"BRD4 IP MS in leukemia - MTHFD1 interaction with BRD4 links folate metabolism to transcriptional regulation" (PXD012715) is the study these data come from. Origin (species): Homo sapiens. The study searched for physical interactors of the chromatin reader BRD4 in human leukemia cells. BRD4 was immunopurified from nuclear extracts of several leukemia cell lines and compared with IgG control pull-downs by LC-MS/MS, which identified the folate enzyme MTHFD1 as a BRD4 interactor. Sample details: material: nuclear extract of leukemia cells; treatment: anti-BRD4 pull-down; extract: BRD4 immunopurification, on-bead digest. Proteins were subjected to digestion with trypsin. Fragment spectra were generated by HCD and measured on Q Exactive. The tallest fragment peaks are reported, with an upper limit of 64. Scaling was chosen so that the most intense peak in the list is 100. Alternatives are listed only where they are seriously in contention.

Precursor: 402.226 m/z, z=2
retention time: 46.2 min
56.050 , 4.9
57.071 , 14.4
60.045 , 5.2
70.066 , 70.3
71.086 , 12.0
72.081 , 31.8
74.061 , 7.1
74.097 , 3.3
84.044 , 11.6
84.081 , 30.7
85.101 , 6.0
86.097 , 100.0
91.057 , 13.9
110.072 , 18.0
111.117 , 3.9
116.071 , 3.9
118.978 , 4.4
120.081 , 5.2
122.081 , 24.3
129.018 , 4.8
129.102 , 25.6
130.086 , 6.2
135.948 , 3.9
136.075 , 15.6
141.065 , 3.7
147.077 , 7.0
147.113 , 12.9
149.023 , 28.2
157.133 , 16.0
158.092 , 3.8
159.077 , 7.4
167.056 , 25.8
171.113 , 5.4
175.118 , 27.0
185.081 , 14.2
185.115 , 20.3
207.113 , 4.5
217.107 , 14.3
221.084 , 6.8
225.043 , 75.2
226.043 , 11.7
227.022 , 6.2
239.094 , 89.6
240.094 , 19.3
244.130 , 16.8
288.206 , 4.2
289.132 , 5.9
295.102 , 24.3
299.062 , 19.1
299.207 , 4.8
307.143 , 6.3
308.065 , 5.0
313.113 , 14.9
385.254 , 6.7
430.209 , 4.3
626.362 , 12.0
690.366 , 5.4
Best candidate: LGM[Oxidation]TPIR (prob. 98%)
Modifications: oxidation on M3 | Chemical formula: C34H62N10O10S | Theoretical neutral mass: 802.4371 Da | Intensity explained: 25% | Backbone bonds with an ion: 5 of 6 | Observed mass: 802.437 Da
Labelled peaks: 70.066 = imm. P | 74.061 = imm. T | 86.097 = imm. L/I | 158.092 = y1-NH3 | 171.113 = b2 | 175.118 = y1 | 288.206 = y2 | 385.254 = y3 | 626.362 = y6-CH4SO | 690.366 = y6